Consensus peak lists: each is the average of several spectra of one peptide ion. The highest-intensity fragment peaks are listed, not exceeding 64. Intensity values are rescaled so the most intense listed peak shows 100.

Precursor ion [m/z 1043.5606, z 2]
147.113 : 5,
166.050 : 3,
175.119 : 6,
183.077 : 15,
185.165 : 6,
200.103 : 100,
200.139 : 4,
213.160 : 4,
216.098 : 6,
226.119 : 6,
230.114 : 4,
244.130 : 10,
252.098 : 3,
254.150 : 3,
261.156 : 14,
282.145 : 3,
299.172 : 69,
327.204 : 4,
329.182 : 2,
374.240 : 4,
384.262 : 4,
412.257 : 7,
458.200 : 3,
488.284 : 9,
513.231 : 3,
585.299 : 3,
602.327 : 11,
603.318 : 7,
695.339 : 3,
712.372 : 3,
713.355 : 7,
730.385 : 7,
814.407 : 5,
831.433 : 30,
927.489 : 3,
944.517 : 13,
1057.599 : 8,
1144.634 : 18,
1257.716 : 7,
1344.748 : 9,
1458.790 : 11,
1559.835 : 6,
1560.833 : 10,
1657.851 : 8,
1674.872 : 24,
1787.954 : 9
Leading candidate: AQVIN(+0.98)TNSLSLITQNNINK, 90%; alternatively AQVINTN(+0.98)SLSLITQNNINK, 5%
The peaks do not settle the modification site.
PTMs: deamidation on N5
Chemical formula: C88H152N26O32
From protein: Flagellin (fliC, P04949)
Fragment matches, assuming the first:
147.113: y(1)
261.156: y(2)
374.240: y(3)
488.284: y(4)
602.327: y(5)
730.385: y(6)
831.433: y(7)
944.517: y(8)
1057.599: y(9)
1144.634: y(10)
1257.716: y(11)
1344.748: y(12)
1458.790: y(13)
1559.835: y(14)
1674.872: y(15)
1787.954: y(16)
200.103: b(2)
299.172: b(3)
412.257: b(4)
244.130: y(2)-NH3
585.299: y(5)-NH3
713.355: y(6)-NH3
814.407: y(7)-NH3
927.489: y(8)-NH3
1657.851: y(15)-NH3
183.077: b(2)-NH3
282.145: b(3)-NH3
384.262: a(4)
185.165: int(VI-CO)
213.160: int(VI)
216.098: int(TN)
230.114: int(TQ)
458.200: int(TQNN)
1560.833: y(14) M+1

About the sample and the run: The sample was prepared from Escherichia coli. The peptide ions were fragmented by HCD.